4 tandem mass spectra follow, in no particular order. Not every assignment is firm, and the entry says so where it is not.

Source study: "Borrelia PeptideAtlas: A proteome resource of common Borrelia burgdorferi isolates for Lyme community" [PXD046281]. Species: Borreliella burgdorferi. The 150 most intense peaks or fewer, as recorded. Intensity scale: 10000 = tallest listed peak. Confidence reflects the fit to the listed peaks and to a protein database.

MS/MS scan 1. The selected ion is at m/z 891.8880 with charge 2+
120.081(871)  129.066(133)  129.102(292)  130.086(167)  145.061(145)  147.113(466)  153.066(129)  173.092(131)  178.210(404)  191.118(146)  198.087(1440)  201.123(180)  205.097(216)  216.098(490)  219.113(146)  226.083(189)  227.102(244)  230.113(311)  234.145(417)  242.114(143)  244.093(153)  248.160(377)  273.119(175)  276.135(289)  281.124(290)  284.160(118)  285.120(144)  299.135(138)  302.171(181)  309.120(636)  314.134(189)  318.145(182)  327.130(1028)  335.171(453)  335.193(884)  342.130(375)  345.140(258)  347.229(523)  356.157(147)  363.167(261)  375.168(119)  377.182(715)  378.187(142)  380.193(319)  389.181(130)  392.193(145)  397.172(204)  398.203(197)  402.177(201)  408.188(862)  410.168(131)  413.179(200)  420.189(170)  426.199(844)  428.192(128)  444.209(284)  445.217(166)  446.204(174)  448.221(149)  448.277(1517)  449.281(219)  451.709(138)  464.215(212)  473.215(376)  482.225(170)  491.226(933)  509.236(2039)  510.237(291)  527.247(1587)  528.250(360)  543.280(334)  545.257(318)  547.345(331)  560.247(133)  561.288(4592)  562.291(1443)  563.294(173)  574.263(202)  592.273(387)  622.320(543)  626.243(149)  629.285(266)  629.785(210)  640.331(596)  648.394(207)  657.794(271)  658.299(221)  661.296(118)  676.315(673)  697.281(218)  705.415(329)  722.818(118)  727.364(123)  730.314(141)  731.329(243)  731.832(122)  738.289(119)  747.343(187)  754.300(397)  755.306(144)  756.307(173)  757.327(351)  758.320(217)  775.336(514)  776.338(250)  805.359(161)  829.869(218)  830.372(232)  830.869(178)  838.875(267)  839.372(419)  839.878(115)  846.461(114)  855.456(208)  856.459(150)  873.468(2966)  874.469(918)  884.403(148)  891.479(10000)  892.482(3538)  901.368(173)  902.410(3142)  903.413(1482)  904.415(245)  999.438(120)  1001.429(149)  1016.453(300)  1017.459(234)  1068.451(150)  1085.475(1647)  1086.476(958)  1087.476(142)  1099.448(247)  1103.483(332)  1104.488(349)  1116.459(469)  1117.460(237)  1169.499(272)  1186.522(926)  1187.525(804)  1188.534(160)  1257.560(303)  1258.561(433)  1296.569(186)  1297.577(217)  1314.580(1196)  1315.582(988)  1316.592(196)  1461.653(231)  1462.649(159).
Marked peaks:
mz,ion
147.113,y1
248.160,y2
335.193,y3
561.288,y5
676.315,y6
805.359,y7
902.410,y8
451.709,y8(2+)
1016.453,y9
1103.483,y10
129.102,y1-18
130.086,y1-17
543.280,y5-18
884.403,y8-18
1085.475,y10-18
1186.522,y11-64
1257.560,y12-64
1314.580,y13-64
1461.653,y14-64
230.113,a3
276.135,internal AFG
281.124,internal SNP-18
299.135,internal SNP
314.134,internal PES
342.130,internal PED
363.167,internal SAFG
120.081,Imm-F
562.291,y5 isotope
563.294,y5 2nd isotope
903.413,y8 isotope
904.415,y8 2nd isotope
1017.459,y9 isotope
1086.476,y10-18 isotope
1087.476,y10-18 2nd isotope
1104.488,y10 isotope
1187.525,y11-64 isotope
1188.534,y11-64 2nd isotope
1258.561,y12-64 isotope
1315.582,y13-64 isotope
1316.592,y13-64 2nd isotope
1462.649,y14-64 isotope
ID: [Acetyl]-GSAFGAM[Oxidation]SNPEDPESTK, probability 90%
Molecular formula: C73H111N19O31S
Precursor mass error: +11.2 ppm
Bonds covered: 9 of 16
Observed mass: 1781.761 Da

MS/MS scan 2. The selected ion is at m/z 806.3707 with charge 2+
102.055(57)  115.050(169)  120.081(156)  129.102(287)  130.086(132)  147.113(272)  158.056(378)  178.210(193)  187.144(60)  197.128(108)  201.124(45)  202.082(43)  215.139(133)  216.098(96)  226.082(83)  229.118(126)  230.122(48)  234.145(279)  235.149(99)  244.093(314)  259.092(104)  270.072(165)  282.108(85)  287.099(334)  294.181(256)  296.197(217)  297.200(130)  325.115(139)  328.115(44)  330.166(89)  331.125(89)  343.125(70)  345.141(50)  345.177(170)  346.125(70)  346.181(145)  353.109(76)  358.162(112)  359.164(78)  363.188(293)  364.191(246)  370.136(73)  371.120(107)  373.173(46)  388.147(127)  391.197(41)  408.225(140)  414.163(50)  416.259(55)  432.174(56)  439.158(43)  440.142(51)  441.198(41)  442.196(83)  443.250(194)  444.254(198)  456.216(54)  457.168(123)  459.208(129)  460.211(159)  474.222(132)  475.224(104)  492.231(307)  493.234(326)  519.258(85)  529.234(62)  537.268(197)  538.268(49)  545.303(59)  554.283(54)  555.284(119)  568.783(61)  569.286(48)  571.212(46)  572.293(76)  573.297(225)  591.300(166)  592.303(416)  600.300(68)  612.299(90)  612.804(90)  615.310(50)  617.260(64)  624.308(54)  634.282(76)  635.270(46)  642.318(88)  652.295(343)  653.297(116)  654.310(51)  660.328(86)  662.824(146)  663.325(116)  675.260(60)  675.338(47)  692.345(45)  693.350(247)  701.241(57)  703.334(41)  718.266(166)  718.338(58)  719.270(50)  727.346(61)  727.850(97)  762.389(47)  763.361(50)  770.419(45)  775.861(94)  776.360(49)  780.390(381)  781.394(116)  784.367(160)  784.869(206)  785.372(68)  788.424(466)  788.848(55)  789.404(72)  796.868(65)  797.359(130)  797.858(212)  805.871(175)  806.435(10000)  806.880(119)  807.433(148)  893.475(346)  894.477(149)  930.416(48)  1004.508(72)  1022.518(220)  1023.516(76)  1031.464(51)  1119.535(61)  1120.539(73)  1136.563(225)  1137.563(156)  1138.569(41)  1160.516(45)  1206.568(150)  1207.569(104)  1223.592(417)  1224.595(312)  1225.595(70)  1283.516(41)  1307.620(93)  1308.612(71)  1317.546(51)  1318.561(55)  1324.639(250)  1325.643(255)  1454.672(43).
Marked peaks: none made
ID: unidentified
Observed mass: 1610.727 Da

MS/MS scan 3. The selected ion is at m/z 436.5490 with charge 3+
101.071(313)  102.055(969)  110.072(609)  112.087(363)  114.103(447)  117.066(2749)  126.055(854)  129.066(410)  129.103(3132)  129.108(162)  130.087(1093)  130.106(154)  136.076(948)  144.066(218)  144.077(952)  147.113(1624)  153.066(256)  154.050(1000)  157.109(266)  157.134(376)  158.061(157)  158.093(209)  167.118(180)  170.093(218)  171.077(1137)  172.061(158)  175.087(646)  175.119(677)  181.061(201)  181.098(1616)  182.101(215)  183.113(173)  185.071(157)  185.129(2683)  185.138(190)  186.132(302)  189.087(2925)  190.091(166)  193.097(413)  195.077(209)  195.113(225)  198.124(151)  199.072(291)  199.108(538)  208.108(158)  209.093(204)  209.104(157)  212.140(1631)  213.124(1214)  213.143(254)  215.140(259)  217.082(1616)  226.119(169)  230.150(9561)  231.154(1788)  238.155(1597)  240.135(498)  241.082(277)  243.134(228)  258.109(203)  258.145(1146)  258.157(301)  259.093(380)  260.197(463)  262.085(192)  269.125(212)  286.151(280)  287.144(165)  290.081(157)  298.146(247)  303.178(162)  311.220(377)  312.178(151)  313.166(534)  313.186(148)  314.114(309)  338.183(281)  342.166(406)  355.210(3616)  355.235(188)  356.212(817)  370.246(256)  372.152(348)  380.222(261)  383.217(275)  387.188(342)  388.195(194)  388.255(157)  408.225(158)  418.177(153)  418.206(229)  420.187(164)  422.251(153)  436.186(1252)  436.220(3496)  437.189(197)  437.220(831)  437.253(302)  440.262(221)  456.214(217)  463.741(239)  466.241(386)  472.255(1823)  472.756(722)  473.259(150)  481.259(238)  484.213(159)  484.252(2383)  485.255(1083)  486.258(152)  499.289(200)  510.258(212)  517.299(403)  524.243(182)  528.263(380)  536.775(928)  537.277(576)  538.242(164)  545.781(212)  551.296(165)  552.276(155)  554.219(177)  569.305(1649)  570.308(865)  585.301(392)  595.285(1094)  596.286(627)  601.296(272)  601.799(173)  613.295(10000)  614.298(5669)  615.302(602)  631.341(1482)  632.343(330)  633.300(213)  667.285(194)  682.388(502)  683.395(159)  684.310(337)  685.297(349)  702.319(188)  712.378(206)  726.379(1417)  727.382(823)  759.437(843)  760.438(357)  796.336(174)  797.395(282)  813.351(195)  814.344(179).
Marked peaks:
mz,ion
147.113,y1
260.197,y2
388.255,y3
517.299,y4
631.341,y5
759.437,y6
380.222,y6(2+)
481.259,y7(2+)
545.781,y8(2+)
217.082,b2
129.103,y1-18
130.087,y1-17
370.246,y3-18
499.289,y4-18
472.255,y7-18(2+)
536.775,y8-18(2+)
601.296,y9-18(2+)
199.072,b2-18
189.087,a2
436.220,precursor(3+)
101.071,Imm-Q
102.055,Imm-E
130.106,y1-18 isotope
190.091,a2 isotope
472.756,y7-18(2+) isotope
473.259,y7-18(2+) 2nd isotope
537.277,y8-18(2+) isotope
601.799,y9-18(2+) isotope
632.343,y5 isotope
760.438,y6 isotope
ID: SEEW[Oxidation]KNEQIK selected as M+1, probability 99%
Molecular formula: C56H87N15O21
Bonds covered: 8 of 9
Observed mass: 1306.625 Da (M+1 peak)

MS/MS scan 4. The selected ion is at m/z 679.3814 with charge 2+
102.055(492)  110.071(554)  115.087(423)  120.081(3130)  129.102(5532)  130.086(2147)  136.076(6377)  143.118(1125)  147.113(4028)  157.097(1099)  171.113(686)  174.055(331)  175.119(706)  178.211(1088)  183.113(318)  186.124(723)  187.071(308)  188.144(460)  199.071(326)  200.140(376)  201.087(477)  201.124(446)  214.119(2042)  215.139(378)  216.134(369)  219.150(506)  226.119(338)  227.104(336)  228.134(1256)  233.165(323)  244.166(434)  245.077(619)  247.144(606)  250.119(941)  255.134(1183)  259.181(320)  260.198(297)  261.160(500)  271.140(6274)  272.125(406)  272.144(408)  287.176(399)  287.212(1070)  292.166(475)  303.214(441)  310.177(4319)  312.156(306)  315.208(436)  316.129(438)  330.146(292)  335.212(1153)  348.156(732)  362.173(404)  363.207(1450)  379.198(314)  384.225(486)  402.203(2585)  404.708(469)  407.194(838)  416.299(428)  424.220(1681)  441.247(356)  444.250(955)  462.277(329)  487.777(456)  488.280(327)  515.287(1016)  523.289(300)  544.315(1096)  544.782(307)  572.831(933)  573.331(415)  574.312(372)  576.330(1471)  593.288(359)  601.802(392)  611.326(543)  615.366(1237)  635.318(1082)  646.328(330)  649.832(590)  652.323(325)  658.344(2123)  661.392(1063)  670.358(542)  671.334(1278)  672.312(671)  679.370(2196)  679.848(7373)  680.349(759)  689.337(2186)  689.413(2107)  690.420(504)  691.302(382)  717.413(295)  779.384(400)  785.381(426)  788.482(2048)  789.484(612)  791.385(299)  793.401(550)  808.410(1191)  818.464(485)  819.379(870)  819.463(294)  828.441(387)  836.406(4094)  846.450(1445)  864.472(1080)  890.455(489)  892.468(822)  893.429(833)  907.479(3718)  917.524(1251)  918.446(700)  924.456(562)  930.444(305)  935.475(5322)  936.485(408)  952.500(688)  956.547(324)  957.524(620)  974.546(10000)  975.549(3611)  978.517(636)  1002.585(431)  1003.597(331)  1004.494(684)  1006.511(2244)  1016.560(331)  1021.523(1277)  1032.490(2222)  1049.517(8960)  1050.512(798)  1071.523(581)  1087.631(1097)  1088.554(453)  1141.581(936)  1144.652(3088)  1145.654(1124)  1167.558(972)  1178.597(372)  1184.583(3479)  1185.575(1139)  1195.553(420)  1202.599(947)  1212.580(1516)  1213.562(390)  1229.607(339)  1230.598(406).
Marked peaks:
mz,ion
147.113,y1
303.214,y2
416.299,y3
576.330,y4
689.413,y5
788.482,y6
917.524,y7
974.546,y8
487.777,y8(2+)
1087.631,y9
544.315,y9(2+)
1144.652,y10
572.831,y10(2+)
129.102,y1-18
130.086,y1-17
957.524,y8-17
228.134,internal GIG
102.055,Imm-E
488.280,y8(2+) isotope
573.331,y10(2+) isotope
690.420,y5 isotope
789.484,y6 isotope
975.549,y8 isotope
1145.654,y10 isotope
ID: [Acetyl]-GIGIGEVLC[Carbamidomethyl]IRK selected as M+1, probability 90%
Molecular formula: C59H105N17O17S
Bonds covered: 10 of 11
Observed mass: 1356.748 Da (M+1 peak)